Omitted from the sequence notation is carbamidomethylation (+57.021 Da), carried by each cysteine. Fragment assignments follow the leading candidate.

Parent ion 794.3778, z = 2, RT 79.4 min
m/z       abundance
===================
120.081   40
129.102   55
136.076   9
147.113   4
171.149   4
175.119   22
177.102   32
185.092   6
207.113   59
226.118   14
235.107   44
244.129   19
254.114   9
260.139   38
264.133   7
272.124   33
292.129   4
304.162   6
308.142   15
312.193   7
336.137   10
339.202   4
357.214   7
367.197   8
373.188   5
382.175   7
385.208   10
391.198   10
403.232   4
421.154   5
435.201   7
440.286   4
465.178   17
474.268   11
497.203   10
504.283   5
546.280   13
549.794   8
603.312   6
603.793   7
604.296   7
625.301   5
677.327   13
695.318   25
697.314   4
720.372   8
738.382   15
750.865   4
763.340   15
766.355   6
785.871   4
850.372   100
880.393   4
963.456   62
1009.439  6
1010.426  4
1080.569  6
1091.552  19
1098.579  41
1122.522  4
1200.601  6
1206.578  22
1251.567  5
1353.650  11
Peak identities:
mz,ion
175.119,y1 +R
304.162,y2 +E
403.232,y3 +V
474.268,y4 +A
603.312,y5 +E
763.340,y6 +C
850.372,y7 +S
963.456,y8 +I
1091.552,y9 +K
546.280,y9^2+
1206.578,y10 +D
603.793,y10^2+
1353.650,y11 +F
677.327,y11^2+
750.865,y12^2+ +F
235.107,b2 +SF
382.175,b3 +F
497.203,b4 +D
625.301,b5 +K
738.382,b6 +I
720.372,b6-H2O
207.113,a2
785.871,parent-NH3^2+
244.129,internal DK
357.214,internal DKI
391.198,internal FDK
504.283,internal FDKI
120.081,Imm-F
604.296,y10^2+ 13C
Shortlist:
1) SFFDKISCEAVER	almost certain
Formula: C69H106N18O23S
Monoisotopic mass: 1586.7399 Da
Matched intensity: 56%
Cleavages seen: 12 of 12
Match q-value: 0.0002
Organism: Tenebrio molitor
Measured neutral mass: 1586.741 Da
Order not fixed by the main ion series: none

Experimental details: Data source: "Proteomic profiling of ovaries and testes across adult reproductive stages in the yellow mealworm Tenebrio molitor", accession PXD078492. The sample derives from Tenebrio molitor. Sample conditions: material: ovary; time: 1 days post-eclosion. The proteins underwent trypsin digestion. Spectra were recorded on Q Exactive HF using HCD fragmentation.